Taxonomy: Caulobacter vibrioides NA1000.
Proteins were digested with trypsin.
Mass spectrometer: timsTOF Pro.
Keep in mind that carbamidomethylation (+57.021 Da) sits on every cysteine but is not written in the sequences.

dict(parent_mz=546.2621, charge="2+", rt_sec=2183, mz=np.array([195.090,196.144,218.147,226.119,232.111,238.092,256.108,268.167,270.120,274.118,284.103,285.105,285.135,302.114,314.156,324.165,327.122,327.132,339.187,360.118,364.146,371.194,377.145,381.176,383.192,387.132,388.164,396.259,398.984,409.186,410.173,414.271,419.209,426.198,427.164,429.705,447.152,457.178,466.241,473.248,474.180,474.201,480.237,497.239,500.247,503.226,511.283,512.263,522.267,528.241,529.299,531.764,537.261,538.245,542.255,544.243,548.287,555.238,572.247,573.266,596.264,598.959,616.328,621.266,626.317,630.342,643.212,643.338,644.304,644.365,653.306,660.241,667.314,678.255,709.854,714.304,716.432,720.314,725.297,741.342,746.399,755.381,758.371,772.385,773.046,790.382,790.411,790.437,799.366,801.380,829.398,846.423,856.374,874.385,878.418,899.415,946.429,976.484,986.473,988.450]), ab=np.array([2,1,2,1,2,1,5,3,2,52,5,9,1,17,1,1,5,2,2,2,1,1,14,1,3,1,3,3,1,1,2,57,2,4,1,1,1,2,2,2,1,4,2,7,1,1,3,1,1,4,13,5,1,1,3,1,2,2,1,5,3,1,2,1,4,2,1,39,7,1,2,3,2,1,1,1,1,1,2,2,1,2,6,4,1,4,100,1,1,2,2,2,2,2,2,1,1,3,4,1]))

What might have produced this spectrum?
DWFNDPVAK (prob. 99%)

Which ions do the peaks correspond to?
790.411 -> y7, 414.271 -> y4, 274.118 -> a2, 643.338 -> y6, 302.114 -> b2, 377.145 -> internal FND, 529.299 -> y5, 284.103 -> b2-H2O, 772.385 -> y7-H2O, 426.198 -> internal NDPV, 474.201 -> internal FNDP, 626.317 -> y6-NH3, 396.259 -> y4-H2O, 511.283 -> y5-H2O, 268.167 -> internal PVA, 660.241 -> b5-H2O, 383.192 -> internal DPVA, 976.484 -> y8, 874.385 -> b7, 856.374 -> b7-H2O, 327.132 -> internal NDP, 218.147 -> y2, 480.237 -> y8-NH3 2+, 678.255 -> b5, 512.263 -> y5-NH3, 537.261 -> precursor-H2O 2+

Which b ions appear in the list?
b2, b5 and b7.

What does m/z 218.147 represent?
At m/z 218.147: y2, corresponding to the last 2 residues (AK), charge 1+.

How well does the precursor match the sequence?
Calculated m/z 546.2615 implies an error of +1.2 ppm.